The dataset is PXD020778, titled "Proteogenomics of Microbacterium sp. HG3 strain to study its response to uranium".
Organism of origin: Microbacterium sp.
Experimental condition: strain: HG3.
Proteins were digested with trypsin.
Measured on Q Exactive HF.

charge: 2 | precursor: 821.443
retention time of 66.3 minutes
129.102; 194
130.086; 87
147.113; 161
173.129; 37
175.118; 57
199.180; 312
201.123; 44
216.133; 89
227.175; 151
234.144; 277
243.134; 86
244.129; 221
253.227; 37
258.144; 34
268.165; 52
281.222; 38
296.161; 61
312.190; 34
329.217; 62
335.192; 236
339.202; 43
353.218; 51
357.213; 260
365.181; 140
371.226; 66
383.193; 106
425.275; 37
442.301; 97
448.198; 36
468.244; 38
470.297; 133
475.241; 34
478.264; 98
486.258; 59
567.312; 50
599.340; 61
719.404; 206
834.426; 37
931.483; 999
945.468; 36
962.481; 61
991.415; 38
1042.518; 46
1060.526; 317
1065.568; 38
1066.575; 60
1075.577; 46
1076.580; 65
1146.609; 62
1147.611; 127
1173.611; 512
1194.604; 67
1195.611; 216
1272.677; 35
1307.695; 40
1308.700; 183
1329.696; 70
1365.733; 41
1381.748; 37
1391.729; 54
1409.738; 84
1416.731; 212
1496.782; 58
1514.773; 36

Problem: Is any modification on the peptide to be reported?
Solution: Yes, report cyclisation to pyroglutamate on the N-terminus.

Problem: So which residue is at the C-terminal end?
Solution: Lysine, i.e. K.

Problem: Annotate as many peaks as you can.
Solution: 147.113 y1, 234.144 y2, 335.192 y3, 962.481 y8, 1075.577 y9, 1146.609 y10, 296.161 b3, 383.193 b4, 567.312 b6, 1065.568 b10, 1194.604 b11, 1307.695 b12, 129.102 y1-H2O, 130.086 y1-NH3, 216.133 y2-H2O, 945.468 y8-NH3, 1329.696 y12-NH3, 365.181 b4-H2O, 478.264 b5-H2O, 268.165 a3

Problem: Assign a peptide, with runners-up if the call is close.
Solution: {"[Gln->pyro-Glu]-QAISLAINRDEITSK": "99%"}
Looks chimeric with: LISGVLEPDTGTALTR, charge 2, m/z 821.96; its peaks: 175.118 y1, 227.175 b2, 371.226 b4, 470.297 b5, 719.404 y7, 834.426 y8, 931.483 y9, 1060.526 y10, 1173.611 y11, 1272.677 y12, 1416.731 y14